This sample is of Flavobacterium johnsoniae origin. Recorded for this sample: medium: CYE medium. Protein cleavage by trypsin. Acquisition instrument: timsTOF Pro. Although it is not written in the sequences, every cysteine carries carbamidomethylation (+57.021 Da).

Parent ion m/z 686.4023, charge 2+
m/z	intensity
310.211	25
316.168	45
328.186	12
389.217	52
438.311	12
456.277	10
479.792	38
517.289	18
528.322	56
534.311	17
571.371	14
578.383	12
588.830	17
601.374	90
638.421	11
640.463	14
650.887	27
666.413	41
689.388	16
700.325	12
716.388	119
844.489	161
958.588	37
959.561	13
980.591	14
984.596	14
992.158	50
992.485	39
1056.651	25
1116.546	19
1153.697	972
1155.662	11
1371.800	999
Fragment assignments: 389.217 y(3) +VDR, 601.374 y(5) +LV, 716.388 y(6) +D, 844.489 y(7) +K, 1056.651 y(9) +VI, 1153.697 y(10) +P, 650.887 y(11)++ +F, 316.168 b(3) +AFP, 528.322 b(5) +VI, 1371.800 precursor, 438.311 int(PVIK)
First choice: AFPVIKDLVVDR (prob. 99%)
Molecular formula: C64H106N16O17
Explained intensity: 85%
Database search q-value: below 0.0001
Precursor neutral mass: 1370.790 Da
Order not fixed by the main ion series: V4-I5, L8-V9, V10-R12